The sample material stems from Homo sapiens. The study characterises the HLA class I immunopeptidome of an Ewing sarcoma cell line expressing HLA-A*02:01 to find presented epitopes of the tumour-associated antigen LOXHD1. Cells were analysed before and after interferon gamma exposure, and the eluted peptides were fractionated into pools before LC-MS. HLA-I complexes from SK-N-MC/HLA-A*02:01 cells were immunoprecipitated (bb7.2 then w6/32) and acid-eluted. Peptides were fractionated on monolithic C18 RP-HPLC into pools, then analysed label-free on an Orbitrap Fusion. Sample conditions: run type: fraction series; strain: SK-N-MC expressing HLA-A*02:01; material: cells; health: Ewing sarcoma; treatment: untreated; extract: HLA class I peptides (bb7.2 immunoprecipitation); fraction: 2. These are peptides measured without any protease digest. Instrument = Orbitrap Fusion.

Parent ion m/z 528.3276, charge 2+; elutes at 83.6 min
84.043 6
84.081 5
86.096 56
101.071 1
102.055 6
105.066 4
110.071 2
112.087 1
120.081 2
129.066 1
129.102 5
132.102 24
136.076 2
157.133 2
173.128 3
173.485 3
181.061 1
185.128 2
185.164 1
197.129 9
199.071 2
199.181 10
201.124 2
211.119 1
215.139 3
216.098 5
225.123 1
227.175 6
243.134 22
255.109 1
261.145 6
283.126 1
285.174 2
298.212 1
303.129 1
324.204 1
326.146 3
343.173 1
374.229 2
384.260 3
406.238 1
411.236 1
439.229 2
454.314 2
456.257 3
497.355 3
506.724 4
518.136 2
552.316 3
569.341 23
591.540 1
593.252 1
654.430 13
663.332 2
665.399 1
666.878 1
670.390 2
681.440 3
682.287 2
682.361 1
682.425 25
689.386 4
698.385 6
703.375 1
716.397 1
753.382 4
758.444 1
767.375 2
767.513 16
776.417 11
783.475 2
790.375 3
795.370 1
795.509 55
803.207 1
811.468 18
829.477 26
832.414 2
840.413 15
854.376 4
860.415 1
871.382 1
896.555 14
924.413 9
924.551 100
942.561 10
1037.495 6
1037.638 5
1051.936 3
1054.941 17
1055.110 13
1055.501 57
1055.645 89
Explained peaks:
y1	132.10
y2	261.15
y3	374.23
y6	758.44
y7	829.48
y8	942.56
b2	227.18
b3	298.21
b4	454.31
b5	569.34
b5++	285.17
b6	682.43
b7	795.51
b8	924.55
y2-H2O	243.13
y7-H2O	811.47
y7-H2O++	406.24
b5-NH3	552.32
b6-NH3	665.40
a2	199.18
a6	654.43
a7	767.51
a8	896.56
precursor	1055.65
internal-LA-CO	157.13
internal-LA	185.13
internal-ARD	343.17
internal-LARD	456.26
immonium E-H2O	84.04
immonium L/I	86.10
immonium E	102.06
immonium R-NH3	112.09
Assignment: ILARDILEI (very high)
Modifications: none
Precursor error: +1.9 ppm
Observed mass: 1054.641 Da
Order taken from the database: none